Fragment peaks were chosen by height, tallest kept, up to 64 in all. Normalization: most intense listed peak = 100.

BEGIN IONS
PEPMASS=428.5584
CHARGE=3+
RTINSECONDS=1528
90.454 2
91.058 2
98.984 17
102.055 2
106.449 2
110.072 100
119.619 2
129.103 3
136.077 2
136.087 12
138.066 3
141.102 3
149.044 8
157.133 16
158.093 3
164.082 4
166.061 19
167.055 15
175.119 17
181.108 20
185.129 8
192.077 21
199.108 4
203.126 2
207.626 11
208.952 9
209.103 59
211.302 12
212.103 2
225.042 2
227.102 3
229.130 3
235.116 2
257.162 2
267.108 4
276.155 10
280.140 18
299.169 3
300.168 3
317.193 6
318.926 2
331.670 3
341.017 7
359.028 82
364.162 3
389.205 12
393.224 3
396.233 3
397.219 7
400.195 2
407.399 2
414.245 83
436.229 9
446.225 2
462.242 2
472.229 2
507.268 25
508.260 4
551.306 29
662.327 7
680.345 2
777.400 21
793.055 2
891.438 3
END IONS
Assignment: AHALNPEHPAAR
Probability correct: 0.99
Elemental formula: C55H86N20O16
Monoisotopic mass: 1282.6531 Da
Error: +0.2 ppm
Share of listed intensity explained: 66%
Backbone bonds with an ion: 9 of 11
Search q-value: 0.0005
Measured neutral mass: 1282.653 Da
Stretches of unproven order: A1-H2
What each peak is: 110.072 = imm. H, 414.245 = y4, 209.103 = b2, 551.306 = y5, 507.268 = b5, 777.400 = y7, 181.108 = a2, 280.140 = b3, 175.119 = y1, 157.133 = AL-CO internal, 389.205 = y7(2+), 207.626 = y4(2+), 276.155 = y5(2+), 436.229 = HALN internal, 185.129 = AL internal, 397.219 = y4-NH3, 317.193 = y3, 199.108 = PE-CO internal, 267.108 = EH internal, 229.130 = y2-NH3, 299.169 = ALN internal, 158.093 = y1-NH3, 393.224 = b4, 331.670 = y6-H2O(2+), 891.438 = y8, 300.168 = y3-NH3, 364.162 = PEH internal, 396.233 = y4-H2O, 227.102 = PE internal, 680.345 = y6, 446.225 = y8(2+), 235.116 = HP internal, 102.055 = imm. E, 212.103 = NP internal

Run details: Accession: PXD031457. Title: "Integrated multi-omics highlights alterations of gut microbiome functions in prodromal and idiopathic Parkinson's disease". The sample: organism: human gut metagenome; material: feces. Proteins were digested with trypsin. Data acquired on Q Exactive HF.